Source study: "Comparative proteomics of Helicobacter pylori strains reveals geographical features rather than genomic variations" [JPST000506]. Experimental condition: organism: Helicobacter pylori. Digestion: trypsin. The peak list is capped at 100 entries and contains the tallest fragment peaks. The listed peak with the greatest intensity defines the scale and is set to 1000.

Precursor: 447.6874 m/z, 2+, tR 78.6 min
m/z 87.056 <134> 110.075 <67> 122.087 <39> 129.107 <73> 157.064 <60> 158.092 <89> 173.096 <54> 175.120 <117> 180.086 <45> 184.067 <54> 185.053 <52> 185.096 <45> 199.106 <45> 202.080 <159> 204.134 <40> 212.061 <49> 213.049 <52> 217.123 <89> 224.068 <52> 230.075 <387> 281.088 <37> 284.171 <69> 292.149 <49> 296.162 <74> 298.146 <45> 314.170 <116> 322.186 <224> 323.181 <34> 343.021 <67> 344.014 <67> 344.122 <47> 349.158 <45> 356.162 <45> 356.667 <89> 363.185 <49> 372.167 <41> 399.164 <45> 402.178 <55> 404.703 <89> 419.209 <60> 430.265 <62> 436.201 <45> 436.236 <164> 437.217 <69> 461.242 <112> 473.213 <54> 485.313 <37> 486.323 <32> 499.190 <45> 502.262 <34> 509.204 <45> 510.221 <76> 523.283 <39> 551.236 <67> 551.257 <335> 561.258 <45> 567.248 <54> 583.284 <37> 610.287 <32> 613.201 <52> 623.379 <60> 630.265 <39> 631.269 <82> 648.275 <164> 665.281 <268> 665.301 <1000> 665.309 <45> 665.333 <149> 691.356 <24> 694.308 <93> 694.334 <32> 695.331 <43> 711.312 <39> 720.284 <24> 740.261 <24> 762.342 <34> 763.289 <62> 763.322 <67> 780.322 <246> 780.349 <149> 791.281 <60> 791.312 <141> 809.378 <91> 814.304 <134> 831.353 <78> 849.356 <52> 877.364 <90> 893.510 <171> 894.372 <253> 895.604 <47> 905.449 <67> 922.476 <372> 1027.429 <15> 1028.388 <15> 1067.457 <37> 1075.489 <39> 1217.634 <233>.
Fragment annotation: 175.120: y1 +R | 322.186: y2 +F | 436.236: y3 +N | 551.257: y4 +D | 665.301: y5 +N | 780.322: y6 +D | 230.075: b2 +[Carbamidomethyl]-GD | 344.122: b3 +N | 720.284: b6 +DNF | 158.092: y1-17 | 419.209: y3-17 | 648.275: y5-17 | 762.342: y6-18 | 763.289: y6-17 | 212.061: b2-18 | 87.056: a1 | 202.080: a2 | 894.372: p
Ranked matches: {"[Carbamidomethyl]-GDNDNFR": "85%", "none of these": "15%"}
Modifications: carbamidomethylation on the N-terminus | Calculated monoisotopic mass: 893.3628 Da | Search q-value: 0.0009 | From protein: Urease subunit beta (ureB, P69996) | Organism: Helicobacter pylori | Measured neutral mass: 893.360 Da